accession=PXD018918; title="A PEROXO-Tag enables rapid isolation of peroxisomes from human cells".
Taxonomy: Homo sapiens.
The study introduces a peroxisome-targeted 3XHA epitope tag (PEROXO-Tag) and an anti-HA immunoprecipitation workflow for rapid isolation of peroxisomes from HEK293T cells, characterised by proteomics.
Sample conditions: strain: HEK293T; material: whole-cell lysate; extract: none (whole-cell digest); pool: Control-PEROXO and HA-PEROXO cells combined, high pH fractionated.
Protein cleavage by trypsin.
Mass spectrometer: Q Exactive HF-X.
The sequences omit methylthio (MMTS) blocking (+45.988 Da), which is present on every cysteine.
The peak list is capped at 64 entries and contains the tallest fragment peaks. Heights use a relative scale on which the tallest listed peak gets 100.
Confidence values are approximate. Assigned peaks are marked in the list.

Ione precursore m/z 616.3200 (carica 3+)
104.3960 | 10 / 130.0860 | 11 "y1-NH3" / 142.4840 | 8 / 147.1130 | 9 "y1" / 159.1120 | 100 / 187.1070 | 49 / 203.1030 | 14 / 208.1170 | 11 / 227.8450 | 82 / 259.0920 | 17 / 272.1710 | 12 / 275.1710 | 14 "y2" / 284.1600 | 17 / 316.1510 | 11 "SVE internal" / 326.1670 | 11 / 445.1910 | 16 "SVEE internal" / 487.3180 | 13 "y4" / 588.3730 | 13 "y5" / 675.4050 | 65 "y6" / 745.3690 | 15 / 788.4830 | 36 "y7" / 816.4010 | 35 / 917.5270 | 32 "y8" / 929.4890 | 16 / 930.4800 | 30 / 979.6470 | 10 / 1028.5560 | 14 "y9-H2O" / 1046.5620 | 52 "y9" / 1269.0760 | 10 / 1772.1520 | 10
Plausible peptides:
1) SIHCKSVEEISTLVQK, 99%
Mods: only the fixed ones
Elemental formula: C78H135N21O26S2
Theoretical neutral mass: 1845.9329 Da
Intensity explained: 39%
Source protein: Large ribosomal subunit protein mL43 (MRPL43, Q8N983)
Measured neutral mass: 1845.938 Da
Residues whose order the peaks leave open: S1-V7, L13-V14